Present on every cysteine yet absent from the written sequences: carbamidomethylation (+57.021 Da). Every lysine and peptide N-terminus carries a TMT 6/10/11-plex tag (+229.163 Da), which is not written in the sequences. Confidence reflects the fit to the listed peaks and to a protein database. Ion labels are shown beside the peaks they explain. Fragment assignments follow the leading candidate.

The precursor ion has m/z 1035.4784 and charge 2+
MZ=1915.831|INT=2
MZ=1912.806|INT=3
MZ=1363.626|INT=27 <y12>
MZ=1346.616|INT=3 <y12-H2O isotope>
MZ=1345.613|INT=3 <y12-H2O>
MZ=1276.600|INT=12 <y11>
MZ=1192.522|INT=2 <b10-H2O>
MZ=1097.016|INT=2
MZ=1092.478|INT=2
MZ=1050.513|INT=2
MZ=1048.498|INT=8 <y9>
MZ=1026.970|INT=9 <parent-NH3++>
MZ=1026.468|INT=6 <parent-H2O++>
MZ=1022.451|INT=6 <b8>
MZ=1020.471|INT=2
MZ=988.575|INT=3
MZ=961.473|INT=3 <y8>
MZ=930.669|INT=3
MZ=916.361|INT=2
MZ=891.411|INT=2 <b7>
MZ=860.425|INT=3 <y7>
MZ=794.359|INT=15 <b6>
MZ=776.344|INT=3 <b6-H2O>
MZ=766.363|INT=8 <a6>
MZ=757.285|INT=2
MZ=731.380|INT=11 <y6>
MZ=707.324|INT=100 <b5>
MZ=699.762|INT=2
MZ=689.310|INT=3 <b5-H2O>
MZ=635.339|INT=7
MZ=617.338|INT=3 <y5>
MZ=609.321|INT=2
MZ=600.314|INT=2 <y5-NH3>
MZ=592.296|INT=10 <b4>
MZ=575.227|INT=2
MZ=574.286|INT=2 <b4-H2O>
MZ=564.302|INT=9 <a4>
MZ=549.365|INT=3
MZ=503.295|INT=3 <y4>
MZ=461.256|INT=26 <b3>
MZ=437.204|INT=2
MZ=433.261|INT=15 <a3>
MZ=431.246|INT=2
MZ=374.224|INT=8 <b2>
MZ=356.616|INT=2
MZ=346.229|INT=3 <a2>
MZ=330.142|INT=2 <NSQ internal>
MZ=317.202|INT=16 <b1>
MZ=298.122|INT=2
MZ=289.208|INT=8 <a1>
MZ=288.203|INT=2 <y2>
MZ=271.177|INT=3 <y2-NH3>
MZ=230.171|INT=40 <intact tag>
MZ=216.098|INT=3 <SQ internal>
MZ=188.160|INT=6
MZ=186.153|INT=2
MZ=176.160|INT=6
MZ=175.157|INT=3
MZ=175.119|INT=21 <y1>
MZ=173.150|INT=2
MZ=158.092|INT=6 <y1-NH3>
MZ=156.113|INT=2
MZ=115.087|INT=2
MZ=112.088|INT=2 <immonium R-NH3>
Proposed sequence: SGSMDSPMSTENNSQLR, near certain, 99%
Modified residues: only the fixed ones
Theoretical neutral mass: 2068.9357 Da
Mass error: +3.2 ppm
Matched intensity: 85%
From protein: von Willebrand factor A domain-containing protein 5A (Vwa5a, Q99KC8)
Organism: Mus musculus
Observed mass: 2068.942 Da
Stretches of unproven order: S14-Q15

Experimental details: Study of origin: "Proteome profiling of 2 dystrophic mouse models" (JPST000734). Source species: Mus musculus. Sample details: strain: C57BL/6 background; material: tibialis anterior muscle; health: mixed: healthy and Duchenne muscular dystrophy models; time: 16 weeks of age; multiplexed genotypes: wild type, mdx, mdx52 (3 mice each); fraction: IEF fraction 34. The protein sample was treated with trypsin for digestion. The mass spectrometer used was Q Exactive, with HCD as the fragmentation method.